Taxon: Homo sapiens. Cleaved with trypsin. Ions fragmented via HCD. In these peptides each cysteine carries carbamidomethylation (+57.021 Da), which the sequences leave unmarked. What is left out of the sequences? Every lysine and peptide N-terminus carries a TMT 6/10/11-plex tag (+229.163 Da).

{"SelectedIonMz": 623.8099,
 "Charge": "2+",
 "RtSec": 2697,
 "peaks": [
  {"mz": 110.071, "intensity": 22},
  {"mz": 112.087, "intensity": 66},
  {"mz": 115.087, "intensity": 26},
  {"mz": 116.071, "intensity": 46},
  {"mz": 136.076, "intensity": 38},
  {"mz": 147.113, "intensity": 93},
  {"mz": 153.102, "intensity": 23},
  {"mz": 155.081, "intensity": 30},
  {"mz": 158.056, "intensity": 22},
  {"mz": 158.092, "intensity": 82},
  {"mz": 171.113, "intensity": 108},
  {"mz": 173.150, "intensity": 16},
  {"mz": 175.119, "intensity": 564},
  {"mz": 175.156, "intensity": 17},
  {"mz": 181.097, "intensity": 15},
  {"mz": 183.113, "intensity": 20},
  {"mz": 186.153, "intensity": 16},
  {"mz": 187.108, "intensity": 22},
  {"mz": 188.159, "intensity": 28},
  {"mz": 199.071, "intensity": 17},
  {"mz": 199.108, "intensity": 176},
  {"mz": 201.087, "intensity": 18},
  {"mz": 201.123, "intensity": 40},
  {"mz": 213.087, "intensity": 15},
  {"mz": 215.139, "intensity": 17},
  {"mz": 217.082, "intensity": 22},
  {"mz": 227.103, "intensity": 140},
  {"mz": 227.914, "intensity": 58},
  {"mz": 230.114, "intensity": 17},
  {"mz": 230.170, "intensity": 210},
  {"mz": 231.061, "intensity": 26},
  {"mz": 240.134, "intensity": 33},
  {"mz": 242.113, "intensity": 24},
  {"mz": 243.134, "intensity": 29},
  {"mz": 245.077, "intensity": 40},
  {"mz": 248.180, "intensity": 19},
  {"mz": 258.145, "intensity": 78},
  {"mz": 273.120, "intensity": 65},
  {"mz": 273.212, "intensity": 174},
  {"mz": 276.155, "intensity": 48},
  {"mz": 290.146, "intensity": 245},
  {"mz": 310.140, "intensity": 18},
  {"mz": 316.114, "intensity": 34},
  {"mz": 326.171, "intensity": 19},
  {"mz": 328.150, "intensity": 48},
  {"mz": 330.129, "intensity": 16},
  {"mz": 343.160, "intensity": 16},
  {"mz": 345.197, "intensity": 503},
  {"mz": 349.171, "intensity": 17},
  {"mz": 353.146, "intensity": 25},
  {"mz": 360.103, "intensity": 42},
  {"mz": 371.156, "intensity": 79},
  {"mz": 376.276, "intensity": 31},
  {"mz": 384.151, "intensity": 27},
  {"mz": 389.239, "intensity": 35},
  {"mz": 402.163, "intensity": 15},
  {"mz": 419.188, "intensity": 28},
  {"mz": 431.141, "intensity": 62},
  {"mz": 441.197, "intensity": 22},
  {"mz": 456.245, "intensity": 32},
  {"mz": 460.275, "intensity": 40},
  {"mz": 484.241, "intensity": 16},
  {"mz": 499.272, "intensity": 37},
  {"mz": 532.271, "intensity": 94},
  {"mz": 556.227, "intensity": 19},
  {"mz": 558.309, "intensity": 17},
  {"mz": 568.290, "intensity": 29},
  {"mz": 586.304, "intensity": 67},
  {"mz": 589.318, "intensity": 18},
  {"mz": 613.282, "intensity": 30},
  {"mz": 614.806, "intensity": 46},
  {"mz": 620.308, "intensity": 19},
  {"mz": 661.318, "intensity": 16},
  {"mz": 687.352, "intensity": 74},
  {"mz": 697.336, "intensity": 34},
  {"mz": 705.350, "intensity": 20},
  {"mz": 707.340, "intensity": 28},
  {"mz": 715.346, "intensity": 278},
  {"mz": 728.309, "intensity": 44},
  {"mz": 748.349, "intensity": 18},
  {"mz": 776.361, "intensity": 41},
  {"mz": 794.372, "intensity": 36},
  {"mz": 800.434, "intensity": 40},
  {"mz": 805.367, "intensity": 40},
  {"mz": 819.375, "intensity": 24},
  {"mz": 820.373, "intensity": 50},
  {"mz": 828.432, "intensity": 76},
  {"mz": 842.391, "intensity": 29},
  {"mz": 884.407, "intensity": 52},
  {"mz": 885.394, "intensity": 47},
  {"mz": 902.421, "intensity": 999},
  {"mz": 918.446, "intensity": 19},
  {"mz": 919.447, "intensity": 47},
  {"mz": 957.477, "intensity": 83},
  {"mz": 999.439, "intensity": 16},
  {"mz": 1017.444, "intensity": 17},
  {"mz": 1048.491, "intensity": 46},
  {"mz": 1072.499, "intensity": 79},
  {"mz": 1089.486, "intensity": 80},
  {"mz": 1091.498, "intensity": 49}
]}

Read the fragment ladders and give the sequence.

The neutral mass of the precursor (m/z 623.8099, 2+) is 1245.605 Da.

For the y series, read from the C-terminus and start from water plus a proton (19.018):
y1 175.119: +156.101 = R
y2 290.146: +115.027 = D
y3 419.188: +129.042 = E
y4 532.271: +113.083 = L/I
y5 661.318: +129.047 = E
y6 748.349: +87.031 = S
y7 805.367: +57.018 = G
y8 902.421: +97.054 = P
How far from the last y ion to MH+? 344.19 = D with the terminal +229.16

b series read N-terminus first; origin at a proton (1.007):
b1 345.197: +344.190 = D with the terminal +229.16
b3 499.272: +154.075 = perhaps G + P (order unknown)
b4 586.304: +87.032 = S
b5 715.346: +129.042 = E
b6 828.432: +113.086 = L/I
b7 957.477: +129.045 = E
b8 1072.499: +115.022 = D
The gap from the last b ion to the whole peptide (MH+, less water) is 156.10, which corresponds to R

Assigned peptide DPGSEIEDR, theoretical mass 1245.604 Da. Caveat: nothing in these steps tells L from I.

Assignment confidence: 99%
Peak annotations: 112.087 (R-17 immonium), 155.081 (internal PG), 158.092 (y1-17), 175.119 (y1), 199.071 (internal SE-18), 215.139 (internal EI-28), 217.082 (internal SE), 230.170 (cleaved tag), 242.113 (internal PGS), 243.134 (internal EI), 245.077 (internal ED), 273.120 (y2-17), 290.146 (y2), 345.197 (b1), 371.156 (internal PGSE), 402.163 (y3-17), 419.188 (y3), 484.241 (internal PGSEI), 499.272 (b3), 532.271 (y4), 558.309 (a4), 568.290 (b4-18), 586.304 (b4), 613.282 (internal PGSEIE), 614.806 (precursor-18^2+), 661.318 (y5), 687.352 (a5), 697.336 (b5-18), 715.346 (b5), 748.349 (y6), 800.434 (a6), 805.367 (y7), 828.432 (b6), 884.407 (y8-18), 885.394 (y8-17), 902.421 (y8), 957.477 (b7), 1072.499 (b8)